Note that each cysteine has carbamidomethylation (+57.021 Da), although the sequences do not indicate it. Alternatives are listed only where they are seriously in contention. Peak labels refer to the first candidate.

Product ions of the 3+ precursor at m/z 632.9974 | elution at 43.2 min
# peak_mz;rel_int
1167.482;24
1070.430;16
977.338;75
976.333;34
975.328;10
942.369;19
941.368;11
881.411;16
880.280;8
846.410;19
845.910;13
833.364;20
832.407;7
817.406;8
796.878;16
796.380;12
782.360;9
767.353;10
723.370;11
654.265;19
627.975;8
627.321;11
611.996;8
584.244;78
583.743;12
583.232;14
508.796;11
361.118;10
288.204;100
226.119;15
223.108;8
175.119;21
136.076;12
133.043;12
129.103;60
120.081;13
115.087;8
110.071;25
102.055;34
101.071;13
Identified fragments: {"175.119": "y1", "583.232": "y4", "654.265": "y5", "767.353": "y6", "881.411": "y7", "129.103": "b2 2+", "508.796": "b8 2+", "817.406": "y7-CH4SO", "627.321": "prec-NH3 3+", "102.055": "immonium E", "133.043": "immonium C(cam)"}
Suggested sequence: KKM[+15.9949]EKELINLATM[+15.9949]CR
Confidence in the match: probable, 90%
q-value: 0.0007 | Residues whose order the peaks leave open: M3-I8, T12-C14

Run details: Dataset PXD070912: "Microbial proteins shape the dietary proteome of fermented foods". Recorded for this sample: material: tempeh; extract: SDS lysate, S-Trap tryptic peptides. Protease: trypsin. Instrument: Orbitrap Exploris 480; fragmentation: HCD.